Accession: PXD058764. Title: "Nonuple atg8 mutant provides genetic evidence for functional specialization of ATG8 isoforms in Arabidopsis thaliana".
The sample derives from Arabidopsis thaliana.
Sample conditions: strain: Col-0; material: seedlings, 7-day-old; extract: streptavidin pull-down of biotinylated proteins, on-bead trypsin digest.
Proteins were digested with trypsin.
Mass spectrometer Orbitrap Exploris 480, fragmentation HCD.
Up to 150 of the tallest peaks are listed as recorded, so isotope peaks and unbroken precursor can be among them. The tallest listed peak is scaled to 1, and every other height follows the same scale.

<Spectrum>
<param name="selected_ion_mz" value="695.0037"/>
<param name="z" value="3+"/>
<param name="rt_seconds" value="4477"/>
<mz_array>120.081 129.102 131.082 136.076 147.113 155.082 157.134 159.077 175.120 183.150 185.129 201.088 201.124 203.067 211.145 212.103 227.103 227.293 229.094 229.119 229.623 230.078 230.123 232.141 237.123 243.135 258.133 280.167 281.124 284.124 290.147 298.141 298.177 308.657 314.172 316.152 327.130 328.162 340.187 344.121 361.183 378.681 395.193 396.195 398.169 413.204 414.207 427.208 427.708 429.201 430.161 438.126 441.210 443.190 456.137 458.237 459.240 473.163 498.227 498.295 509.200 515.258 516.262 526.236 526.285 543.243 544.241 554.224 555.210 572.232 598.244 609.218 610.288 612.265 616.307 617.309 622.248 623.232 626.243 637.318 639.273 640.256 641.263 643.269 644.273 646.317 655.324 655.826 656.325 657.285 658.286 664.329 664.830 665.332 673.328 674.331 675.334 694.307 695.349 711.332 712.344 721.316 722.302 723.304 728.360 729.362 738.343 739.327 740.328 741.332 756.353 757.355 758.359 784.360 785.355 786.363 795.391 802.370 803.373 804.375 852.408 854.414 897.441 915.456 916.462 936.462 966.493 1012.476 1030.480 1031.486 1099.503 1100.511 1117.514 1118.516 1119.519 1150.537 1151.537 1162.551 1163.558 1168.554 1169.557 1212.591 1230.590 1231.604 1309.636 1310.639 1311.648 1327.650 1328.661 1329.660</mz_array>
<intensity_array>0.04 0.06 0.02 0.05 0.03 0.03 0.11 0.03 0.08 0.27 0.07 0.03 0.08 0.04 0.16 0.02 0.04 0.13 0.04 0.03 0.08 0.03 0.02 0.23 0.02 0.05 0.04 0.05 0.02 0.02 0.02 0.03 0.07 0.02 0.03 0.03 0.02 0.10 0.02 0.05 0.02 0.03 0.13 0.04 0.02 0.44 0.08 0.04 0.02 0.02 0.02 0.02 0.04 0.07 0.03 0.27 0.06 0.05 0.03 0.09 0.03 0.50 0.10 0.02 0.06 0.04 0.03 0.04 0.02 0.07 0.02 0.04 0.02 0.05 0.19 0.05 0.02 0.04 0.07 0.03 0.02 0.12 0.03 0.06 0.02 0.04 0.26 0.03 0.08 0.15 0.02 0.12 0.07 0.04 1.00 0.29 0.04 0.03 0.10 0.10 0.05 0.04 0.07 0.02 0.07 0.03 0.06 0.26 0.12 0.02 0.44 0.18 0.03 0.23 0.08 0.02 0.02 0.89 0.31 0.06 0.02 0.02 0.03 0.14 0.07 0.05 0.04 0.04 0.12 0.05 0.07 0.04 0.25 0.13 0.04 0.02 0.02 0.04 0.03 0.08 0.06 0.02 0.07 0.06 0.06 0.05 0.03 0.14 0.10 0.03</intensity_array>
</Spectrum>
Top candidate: LAEDNNVPLSDIEGTGPEGR
Posterior probability: 99%
Theoretical neutral mass: 2081.9865 Da; Error: +1.3 ppm; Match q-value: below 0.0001; Residues the ladder does not order: L1-A2
Marked peaks: GT-28 internal 131.082, GP internal 155.082, a2 157.134, GT internal 159.077, y1 175.120, PL-28 internal 183.150, b2 185.129, AE internal 201.088, LS internal 201.124, SD internal 203.067, PL internal 211.145, PE internal 227.103, NN internal 229.094, DI internal 229.119, y4^2+ 229.623, DN internal 230.078, y4^2+ M+1 230.123, y2 232.141, IE internal 243.135, y5^2+ 258.133, PLS-18 internal 280.167, GPE internal 284.124, LSD-18 internal 298.141, PLS internal 298.177, y6^2+ 308.657, b3 314.172, LSD internal 316.152, y7-18^2+ 328.162, DNN internal 344.121, y3 361.183, PLSD internal 413.204, PLSD internal M+1 414.207, b4 429.201, AEDN internal 430.161, y4-17 441.210, DNNV internal 443.190, y4 458.237, y4 M+1 459.240, EDNN internal 473.163, y5-17 498.227, y5 515.258, y5 M+1 516.262, PLSDI internal 526.285, b5 543.243, y6 616.307, y6 M+1 617.309, b6-18 639.273, b6-17 640.256, b6-17 M+1 641.263, b6 657.285, b6 M+1 658.286, y13^2+ 664.329, y13^2+ M+1 664.830, y13^2+ M+2 665.332, y7 673.328, y7 M+1 674.331, y7 M+2 675.334, a7 728.360, a7 M+1 729.362, b7-18 738.343, b7-17 739.327, b7-17 M+1 740.328, b7-17 M+2 741.332, b7 756.353, b7 M+1 757.355, b7 M+2 758.359, y8-18 784.360, y8 802.370, y8 M+1 803.373, y8 M+2 804.375, y9-18 897.441, y9 915.456, y9 M+1 916.462, b9 966.493, y10-18 1012.476, y10 1030.480, y10 M+1 1031.486, y11-18 1099.503, y11-18 M+1 1100.511, y11 1117.514, y11 M+1 1118.516, y11 M+2 1119.519, b11-18 1150.537, b11-18 M+1 1151.537, b11 1168.554, b11 M+1 1169.557, y12-18 1212.591, y12 1230.590, y13-18 1309.636, y13-18 M+1 1310.639, y13-18 M+2 1311.648, y13 1327.650, y13 M+1 1328.661, y13 M+2 1329.660